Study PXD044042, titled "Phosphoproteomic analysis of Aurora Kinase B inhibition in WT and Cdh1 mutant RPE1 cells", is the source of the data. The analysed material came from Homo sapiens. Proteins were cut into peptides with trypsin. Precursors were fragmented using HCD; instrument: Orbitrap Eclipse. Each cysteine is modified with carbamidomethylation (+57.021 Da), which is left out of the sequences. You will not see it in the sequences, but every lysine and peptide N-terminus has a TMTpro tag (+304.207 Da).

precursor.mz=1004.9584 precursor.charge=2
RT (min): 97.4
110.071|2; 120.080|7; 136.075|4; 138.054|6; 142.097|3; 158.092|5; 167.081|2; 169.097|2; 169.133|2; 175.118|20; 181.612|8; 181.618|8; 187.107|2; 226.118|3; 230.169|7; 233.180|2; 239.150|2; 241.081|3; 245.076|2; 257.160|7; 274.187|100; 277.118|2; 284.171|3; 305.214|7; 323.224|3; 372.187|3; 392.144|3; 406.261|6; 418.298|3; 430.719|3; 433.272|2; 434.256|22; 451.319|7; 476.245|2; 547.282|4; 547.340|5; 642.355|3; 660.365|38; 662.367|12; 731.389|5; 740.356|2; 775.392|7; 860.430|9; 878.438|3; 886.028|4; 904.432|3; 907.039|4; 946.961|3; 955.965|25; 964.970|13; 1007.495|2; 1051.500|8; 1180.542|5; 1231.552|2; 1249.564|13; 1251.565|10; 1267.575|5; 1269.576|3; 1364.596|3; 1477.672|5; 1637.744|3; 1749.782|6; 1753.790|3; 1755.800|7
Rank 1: ELDS(ph)EFEDLASDVR - near certain
PTMs: phosphorylation on S4; Formula: C76[13C]7H131N18[15N]2O35P; Calculated mass: 2007.8999 Da; Precursor error: +1.2 ppm; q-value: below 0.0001; Source protein: PDZ domain-containing protein 8 (PDZD8, Q8NEN9); Location: 493-506; Organism: Homo sapiens; Neutral mass: 2007.902 Da
Marked peaks:
110.071|2 ?; 120.080|7 immonium F; 136.075|4 ?; 138.054|6 ?; 142.097|3 ?; 158.092|5 y1-NH3; 167.081|2 ?; 169.097|2 ?; 169.133|2 ?; 175.118|20 y1; 181.612|8 ?; 181.618|8 ?; 187.107|2 ?; 226.118|3 ?; 230.169|7 ?; 233.180|2 ?; 239.150|2 ?; 241.081|3 ?; 245.076|2 ED internal; 257.160|7 y2-NH3; 274.187|100 y2; 277.118|2 EF internal; 284.171|3 ?; 305.214|7 cleaved tag; 323.224|3 ?; 372.187|3 y3-NH3; 392.144|3 FED internal; 406.261|6 a1; 418.298|3 ?; 430.719|3 ?; 433.272|2 ?; 434.256|22 b1; 451.319|7 ?; 476.245|2 y4; 547.282|4 y5; 547.340|5 b2; 642.355|3 y6-H2O; 660.365|38 y6; 662.367|12 b3; 731.389|5 b4-H3PO4; 740.356|2 ?; 775.392|7 y7; 860.430|9 b5-H3PO4; 878.438|3 ?; 886.028|4 ?; 904.432|3 y8; 907.039|4 ?; 946.961|3 ?; 955.965|25 precursor-H3PO4^2+; 964.970|13 ?; 1007.495|2 b6-H3PO4; 1051.500|8 y9; 1180.542|5 y10; 1231.552|2 ?; 1249.564|13 y11-H3PO4; 1251.565|10 b8-H3PO4; 1267.575|5 ?; 1269.576|3 ?; 1364.596|3 y12-H3PO4; 1477.672|5 y13-H3PO4; 1637.744|3 b12-H3PO4; 1749.782|6 ?; 1753.790|3 ?; 1755.800|7 ?